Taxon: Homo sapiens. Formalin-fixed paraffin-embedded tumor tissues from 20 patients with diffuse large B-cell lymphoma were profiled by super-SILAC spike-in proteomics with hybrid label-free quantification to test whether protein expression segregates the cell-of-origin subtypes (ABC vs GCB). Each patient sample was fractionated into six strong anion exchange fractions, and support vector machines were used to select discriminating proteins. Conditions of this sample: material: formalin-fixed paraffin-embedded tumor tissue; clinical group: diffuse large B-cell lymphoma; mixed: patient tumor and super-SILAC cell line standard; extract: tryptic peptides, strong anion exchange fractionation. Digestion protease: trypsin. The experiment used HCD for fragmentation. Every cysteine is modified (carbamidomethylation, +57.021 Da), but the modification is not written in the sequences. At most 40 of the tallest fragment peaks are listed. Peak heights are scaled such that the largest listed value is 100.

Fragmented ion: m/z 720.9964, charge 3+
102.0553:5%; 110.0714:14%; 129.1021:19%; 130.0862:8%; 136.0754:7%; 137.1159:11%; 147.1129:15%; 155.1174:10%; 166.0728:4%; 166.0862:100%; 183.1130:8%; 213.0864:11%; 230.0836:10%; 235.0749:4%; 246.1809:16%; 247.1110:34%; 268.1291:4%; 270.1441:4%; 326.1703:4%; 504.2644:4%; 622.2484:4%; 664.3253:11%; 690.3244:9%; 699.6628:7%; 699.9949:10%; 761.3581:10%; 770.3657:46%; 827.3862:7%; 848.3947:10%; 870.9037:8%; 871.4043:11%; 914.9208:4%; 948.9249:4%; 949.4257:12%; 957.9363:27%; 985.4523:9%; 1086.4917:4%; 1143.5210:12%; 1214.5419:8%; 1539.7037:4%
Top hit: VM[+15.9949]SSSNPDLAGTHSAADEEVK (prob. 99%)
Modified residues: oxidation on M2 | Formula: C87H141N25O37S | Theoretical neutral mass: 2159.9641 Da | Intensity explained: 71% | Source protein: Dedicator of cytokinesis protein 8 (DOCK8, Q8NF50) | Location: 900-920 | Protein's organism: Homo sapiens | Observed mass: 2159.967 Da
Annotated peaks: 147.1129 y1 | 246.1809 y2 | 504.2644 y4 | 690.3244 y6 | 761.3581 y7 | 848.3947 y8 | 985.4523 y9 | 1086.4917 y10 | 1143.5210 y11 | 1214.5419 y12 | 664.3253 y13^2 | 1539.7037 y15 | 770.3657 y15^2 | 827.3862 y16^2 | 870.9037 y17^2 | 957.9363 y19^2 | 247.1110 b2 | 622.2484 b6 | 129.1021 y1-H2O | 130.0862 y1-NH3 | 948.9249 y19-H2O^2 | 949.4257 y19-NH3^2 | 183.1130 b2-CH4SO | 270.1441 b3-CH4SO | 699.6628 precursor-CH4SO^3 | 213.0864 internal PD | 235.0749 internal M[+15.9949]S | 326.1703 internal PDL | 102.0553 imm. E | 110.0714 imm. H | 699.9949 precursor-CH4SO^3+i | 871.4043 y17^2+i